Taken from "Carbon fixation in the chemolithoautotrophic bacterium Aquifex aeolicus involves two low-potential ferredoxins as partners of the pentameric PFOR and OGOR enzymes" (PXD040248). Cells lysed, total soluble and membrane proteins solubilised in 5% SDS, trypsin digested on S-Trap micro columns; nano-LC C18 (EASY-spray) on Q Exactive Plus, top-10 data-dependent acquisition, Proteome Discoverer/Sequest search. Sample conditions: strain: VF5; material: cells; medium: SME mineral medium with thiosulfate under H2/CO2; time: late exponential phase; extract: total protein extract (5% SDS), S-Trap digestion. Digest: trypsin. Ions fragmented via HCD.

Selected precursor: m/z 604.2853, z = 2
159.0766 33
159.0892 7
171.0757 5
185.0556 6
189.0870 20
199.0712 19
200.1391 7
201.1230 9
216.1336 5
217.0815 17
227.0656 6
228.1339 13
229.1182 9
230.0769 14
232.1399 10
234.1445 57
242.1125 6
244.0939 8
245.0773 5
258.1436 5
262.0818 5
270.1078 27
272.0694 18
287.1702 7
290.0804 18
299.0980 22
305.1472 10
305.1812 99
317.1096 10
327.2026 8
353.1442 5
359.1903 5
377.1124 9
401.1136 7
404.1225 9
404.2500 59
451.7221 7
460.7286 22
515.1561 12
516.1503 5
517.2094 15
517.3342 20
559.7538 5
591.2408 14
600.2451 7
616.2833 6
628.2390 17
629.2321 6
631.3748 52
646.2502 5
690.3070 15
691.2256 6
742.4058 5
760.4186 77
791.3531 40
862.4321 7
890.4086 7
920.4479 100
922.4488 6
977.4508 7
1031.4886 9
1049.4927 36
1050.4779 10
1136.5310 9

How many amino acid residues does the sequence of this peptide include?
Length: 11 residues.

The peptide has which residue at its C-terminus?
Lysine [K].

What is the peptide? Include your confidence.
1. ASEC[Carbamidomethyl]ENIVASK | 99%

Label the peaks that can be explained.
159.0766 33 b2
159.0892 7 unassigned
171.0757 5 unassigned
185.0556 6 unassigned
189.0870 20 int SE-CO
199.0712 19 int SE-H2O
200.1391 7 int NI-CO
201.1230 9 unassigned
216.1336 5 y2-H2O
217.0815 17 int SE
227.0656 6 unassigned
228.1339 13 int NI
229.1182 9 unassigned
230.0769 14 unassigned
232.1399 10 unassigned
234.1445 57 y2
242.1125 6 unassigned
244.0939 8 int EN
245.0773 5 unassigned
258.1436 5 int VAS
262.0818 5 unassigned
270.1078 27 b3-H2O
272.0694 18 int EC[Carbamidomethyl]-H2O
287.1702 7 y3-H2O
290.0804 18 int EC[Carbamidomethyl]
299.0980 22 unassigned
305.1472 10 unassigned
305.1812 99 y3
317.1096 10 unassigned
327.2026 8 int NIV
353.1442 5 unassigned
359.1903 5 unassigned
377.1124 9 int SEC[Carbamidomethyl]
401.1136 7 unassigned
404.1225 9 int C[Carbamidomethyl]EN
404.2500 59 y4
451.7221 7 y8-H2O^2+
460.7286 22 y8^2+
515.1561 12 unassigned
516.1503 5 unassigned
517.2094 15 int C[Carbamidomethyl]ENI
517.3342 20 y5
559.7538 5 unassigned
591.2408 14 unassigned
600.2451 7 unassigned
616.2833 6 unassigned
628.2390 17 unassigned
629.2321 6 unassigned
631.3748 52 y6
646.2502 5 unassigned
690.3070 15 unassigned
691.2256 6 unassigned
742.4058 5 y7-H2O
760.4186 77 y7
791.3531 40 unassigned
862.4321 7 unassigned
890.4086 7 unassigned
920.4479 100 y8
922.4488 6 unassigned
977.4508 7 unassigned
1031.4886 9 y9-H2O
1049.4927 36 y9
1050.4779 10 unassigned
1136.5310 9 y10

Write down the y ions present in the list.
y2, y3, y4, y5, y6, y7, y8, y9 and y10.